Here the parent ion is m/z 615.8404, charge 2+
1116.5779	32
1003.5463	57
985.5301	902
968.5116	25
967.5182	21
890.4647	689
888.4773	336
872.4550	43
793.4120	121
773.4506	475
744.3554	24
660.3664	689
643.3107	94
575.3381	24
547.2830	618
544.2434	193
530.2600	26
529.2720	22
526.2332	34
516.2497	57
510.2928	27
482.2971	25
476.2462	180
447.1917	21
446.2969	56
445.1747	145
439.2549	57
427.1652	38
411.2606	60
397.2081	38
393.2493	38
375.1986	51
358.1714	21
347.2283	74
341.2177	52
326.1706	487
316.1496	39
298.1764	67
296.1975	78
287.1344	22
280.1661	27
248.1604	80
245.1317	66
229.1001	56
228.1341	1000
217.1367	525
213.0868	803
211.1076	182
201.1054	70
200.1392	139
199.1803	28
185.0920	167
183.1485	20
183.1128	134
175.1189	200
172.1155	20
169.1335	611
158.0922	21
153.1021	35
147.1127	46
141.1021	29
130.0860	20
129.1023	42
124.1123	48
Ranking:
1. LNLPMSEVVTK (firm)
PTMs: none | Error: -2.2 ppm | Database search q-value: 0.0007 | Measured neutral mass: 1229.666 Da | Residues whose order the peaks leave open: L1-N2, M5-S6
Interpreted peaks:
m/z 129.1023: y1-H2O
m/z 130.0860: y1-NH3
m/z 147.1127: y1
m/z 200.1392: a2
m/z 211.1076: b2-NH3
m/z 228.1341: b2
m/z 248.1604: y2
m/z 316.1496: int(SEV)
m/z 341.2177: b3
m/z 347.2283: y3
m/z 397.2081: y7++
m/z 445.1747: int(PMSE)
m/z 446.2969: y4
m/z 447.1917: int(MSEV)
m/z 544.2434: int(PMSEV)
m/z 575.3381: y5
m/z 643.3107: int(PMSEVV)
m/z 793.4120: y7
m/z 872.4550: y8-H2O
m/z 890.4647: y8
m/z 985.5301: y9-H2O
m/z 1003.5463: y9

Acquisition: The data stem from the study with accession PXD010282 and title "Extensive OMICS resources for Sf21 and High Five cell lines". The study's record names Spodoptera frugiperda and Trichoplusia ni. Conditions of this sample: strain: Sf21; material: cells; extract: tryptic peptides, high pH reversed-phase prefractionated; method: MaxQuant Andromeda peak list, HCD FTMS. enzyme=trypsin. Peaks come from MaxQuant's processed lists, in which most multiply charged fragments are given as 1+.